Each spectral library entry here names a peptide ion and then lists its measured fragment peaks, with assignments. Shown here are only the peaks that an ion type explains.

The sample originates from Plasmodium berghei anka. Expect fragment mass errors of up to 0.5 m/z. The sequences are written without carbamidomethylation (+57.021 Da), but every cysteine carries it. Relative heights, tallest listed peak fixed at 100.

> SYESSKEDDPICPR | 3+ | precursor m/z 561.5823
136.1	23	imm Y
223.1	100	a2
251.1	13	b2
272.2	10	y2
321.7	11	y5++
432.2	22	y3
433.2	7	y3 isotope
545.2	13	y4
608.8	8	y10++
642.2	70	y5
643.3	23	y5 isotope
716.8	13	y12++
757.3	9	y6
872.4	10	y7
1001.4	14	y8
1002.4	7	y8 isotope
Confidence in the match: 0.99

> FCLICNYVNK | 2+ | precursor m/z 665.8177
129.1	43	y1-H2O
136.1	32	imm Y
147.1	19	y1
261.1	60	y2
280.1	30	a2
308.1	100	b2
360.2	32	y3
421.2	45	b3
523.2	31	y4
797.3	65	y6
798.3	19	y6 isotope
910.4	53	y7
1023.5	39	y8
1024.5	17	y8 isotope
Confidence in the match: 0.99